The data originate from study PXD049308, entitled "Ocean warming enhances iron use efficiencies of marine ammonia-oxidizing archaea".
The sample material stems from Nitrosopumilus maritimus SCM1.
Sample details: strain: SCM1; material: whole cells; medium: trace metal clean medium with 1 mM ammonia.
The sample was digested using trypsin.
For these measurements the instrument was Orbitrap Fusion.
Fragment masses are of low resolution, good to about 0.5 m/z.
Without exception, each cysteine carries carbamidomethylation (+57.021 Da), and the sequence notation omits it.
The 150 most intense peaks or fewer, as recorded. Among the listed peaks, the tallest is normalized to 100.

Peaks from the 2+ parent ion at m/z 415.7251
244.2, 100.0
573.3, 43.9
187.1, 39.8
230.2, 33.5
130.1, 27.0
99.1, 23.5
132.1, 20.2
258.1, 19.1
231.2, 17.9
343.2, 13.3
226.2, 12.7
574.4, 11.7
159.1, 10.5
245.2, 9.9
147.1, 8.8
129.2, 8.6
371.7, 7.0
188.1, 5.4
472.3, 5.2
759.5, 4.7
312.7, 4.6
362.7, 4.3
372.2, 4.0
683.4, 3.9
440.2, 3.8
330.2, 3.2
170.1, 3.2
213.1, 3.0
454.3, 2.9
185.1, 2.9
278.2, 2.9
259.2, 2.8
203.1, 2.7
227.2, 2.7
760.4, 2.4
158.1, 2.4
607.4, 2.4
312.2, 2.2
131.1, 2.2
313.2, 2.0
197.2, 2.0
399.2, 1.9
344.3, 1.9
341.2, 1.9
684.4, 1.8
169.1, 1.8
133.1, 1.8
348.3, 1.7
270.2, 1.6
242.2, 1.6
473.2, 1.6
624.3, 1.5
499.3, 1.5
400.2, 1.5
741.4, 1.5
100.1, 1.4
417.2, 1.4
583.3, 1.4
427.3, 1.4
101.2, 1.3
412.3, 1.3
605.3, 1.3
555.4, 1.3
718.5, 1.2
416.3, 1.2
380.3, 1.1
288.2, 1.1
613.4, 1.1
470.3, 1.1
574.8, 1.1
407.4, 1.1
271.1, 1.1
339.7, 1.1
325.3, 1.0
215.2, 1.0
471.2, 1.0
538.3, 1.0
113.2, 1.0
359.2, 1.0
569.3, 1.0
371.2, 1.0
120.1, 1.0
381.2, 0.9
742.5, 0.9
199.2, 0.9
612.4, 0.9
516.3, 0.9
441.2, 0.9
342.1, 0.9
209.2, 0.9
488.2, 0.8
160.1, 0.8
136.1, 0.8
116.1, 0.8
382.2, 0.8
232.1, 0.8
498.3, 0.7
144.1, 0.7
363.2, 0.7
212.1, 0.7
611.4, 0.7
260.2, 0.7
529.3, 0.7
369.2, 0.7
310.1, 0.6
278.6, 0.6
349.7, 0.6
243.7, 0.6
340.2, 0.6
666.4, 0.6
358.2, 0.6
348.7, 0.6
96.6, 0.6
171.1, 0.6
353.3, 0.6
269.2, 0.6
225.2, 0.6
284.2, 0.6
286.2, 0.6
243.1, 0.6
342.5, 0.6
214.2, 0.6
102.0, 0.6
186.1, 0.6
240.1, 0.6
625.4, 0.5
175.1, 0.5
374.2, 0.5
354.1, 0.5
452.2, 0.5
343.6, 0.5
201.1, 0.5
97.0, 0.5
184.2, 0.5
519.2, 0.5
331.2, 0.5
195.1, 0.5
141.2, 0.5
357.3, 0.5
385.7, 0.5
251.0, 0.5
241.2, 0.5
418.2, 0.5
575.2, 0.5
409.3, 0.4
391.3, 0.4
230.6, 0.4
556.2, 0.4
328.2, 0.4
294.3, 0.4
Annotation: y1-H2O+ (129.2) | y1-NH3+ (130.1) | y1+ (147.1) | W immonium (159.1) | y2-H2O+ (226.2) | a2+ (230.2) | y2+ (244.2) | b2+ (258.1) | y3+ (343.2) | y4-H2O+ (454.3) | y4+ (472.3) | y4+ M+1 (473.2) | y5+ (573.3) | y5+ M+1 (574.4) | y6+ (759.5) | y6+ M+1 (760.4)
Suggested sequence: AWTEVPK
Chance of being right: 0.99
Modified residues: none | Molecular formula: C39H59N9O11 | Precursor error: +2.7 ppm | Share of listed intensity explained: 53% | Cleavages seen: 6 of 6 | Protein's organism: Nitrosopumilus maritimus | Measured neutral mass: 829.436 Da